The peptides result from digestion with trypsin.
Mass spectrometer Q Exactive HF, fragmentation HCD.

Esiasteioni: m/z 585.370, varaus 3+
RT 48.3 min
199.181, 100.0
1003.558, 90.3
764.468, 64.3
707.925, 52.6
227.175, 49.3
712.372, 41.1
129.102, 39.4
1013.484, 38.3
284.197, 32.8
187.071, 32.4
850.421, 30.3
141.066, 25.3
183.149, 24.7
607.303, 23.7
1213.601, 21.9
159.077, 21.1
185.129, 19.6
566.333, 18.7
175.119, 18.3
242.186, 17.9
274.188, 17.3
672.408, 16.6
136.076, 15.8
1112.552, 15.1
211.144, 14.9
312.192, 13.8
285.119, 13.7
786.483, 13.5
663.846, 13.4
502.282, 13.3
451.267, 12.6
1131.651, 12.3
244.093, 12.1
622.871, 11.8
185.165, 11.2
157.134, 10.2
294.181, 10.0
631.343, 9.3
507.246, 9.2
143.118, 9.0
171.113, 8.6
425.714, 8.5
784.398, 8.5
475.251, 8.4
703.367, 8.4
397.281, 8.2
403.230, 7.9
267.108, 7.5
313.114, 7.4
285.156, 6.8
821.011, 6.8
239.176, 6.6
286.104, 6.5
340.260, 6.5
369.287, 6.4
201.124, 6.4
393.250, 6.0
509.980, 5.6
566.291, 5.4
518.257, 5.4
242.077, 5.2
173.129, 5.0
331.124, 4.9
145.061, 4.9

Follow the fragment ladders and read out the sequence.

Precursor m/z = 585.370, charge = 3+, neutral mass = 1753.088 Da.

y series, C-terminal end first, starting from the mass of water plus a proton (19.018):
y1 175.119: +156.101 = R
y2 274.188: +99.069 = V
y3 403.230: +129.042 = E
y4 518.257: +115.027 = D
y5 631.343: +113.086 = L/I
y 1003.558: +372.215 = a gap that this step does not resolve
y 1131.651: +128.093 = K
Last y ion to MH+: 622.44 = a gap that this step does not resolve

Reading the b ions from the N-terminus, with a proton (1.007) as the start:
b2 227.175: +226.168 = maybe L/I + L/I
b3 340.260: +113.085 = L/I

Across the two ladders, b 340.260 to the complement of y 1131.651: 283.19 = a gap that this step does not resolve

Combined: <gap 226.168>L<gap 283.19>K<gap 372.215>LDEVR. These steps give only the mass of each gap. Read L as L or I.

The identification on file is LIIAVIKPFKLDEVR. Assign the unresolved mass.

226.168 = LI (calculated 226.168)
283.19 = AVI (calculated 283.190)
372.215 = PFK (calculated 372.216)
Its calculated mass is 1753.087 Da, and the precursor gives 1753.088.

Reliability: confident
Assignments:
143.118: internal AV-CO
157.134: internal IA-CO
171.113: internal AV
175.119: y(1)
185.129: internal IA
199.181: a(2)
227.175: b(2)
242.186: internal IK
274.188: y(2)
284.197: internal IAV
340.260: b(3)
397.281: internal IIAV
403.230: y(3)
502.282: y(8)++
509.980: y(13)+++
518.257: y(4)
566.333: y(9)++
622.871: y(10)++
631.343: y(5)
672.408: y(11)++
707.925: y(12)++
764.468: y(13)++
821.011: y(14)++
1003.558: y(8)
1131.651: y(9)